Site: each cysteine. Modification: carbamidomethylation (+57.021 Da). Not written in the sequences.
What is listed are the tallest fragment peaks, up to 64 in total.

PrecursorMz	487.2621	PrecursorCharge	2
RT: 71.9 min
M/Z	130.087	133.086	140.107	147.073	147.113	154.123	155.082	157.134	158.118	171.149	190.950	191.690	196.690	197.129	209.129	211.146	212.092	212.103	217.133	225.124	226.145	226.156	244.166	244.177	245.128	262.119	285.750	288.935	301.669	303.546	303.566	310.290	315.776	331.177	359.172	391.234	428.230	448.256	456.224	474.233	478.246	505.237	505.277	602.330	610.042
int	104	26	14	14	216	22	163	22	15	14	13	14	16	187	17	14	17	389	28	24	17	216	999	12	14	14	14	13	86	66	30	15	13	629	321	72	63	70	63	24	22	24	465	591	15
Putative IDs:
1. [Gln->pyro-Glu]-QLFPGGFPK 99%
PTMs: cyclisation to pyroglutamate on the N-terminus
Elemental formula: C49H68N10O11
Theoretical neutral mass: 972.5069 Da
Bonds covered: 7 of 8
Organism: Equus caballus
Measured neutral mass: 972.510 Da
Residues whose order the peaks leave open: Q1-L2
Assigned peaks:
- y1, 147.113
- y2, 244.166
- y3, 391.234
- y4, 448.256
- y5, 505.277
- y6, 602.330
- y6++, 301.669
- b2, 225.124
- y1-NH3, 130.087
- y2-H2O, 226.156
- a2, 197.129
- int. PG, 155.082
- int. PGG, 212.103
- int. FP-CO, 217.133
- int. FP, 245.128
- int. GGF, 262.119
- int. FPGG, 359.172
- int. PGGFP, 456.224

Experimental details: Species: Equus caballus. Recorded for this sample: material: dentin. Enzyme: trypsin. Data were collected on Q Exactive HF.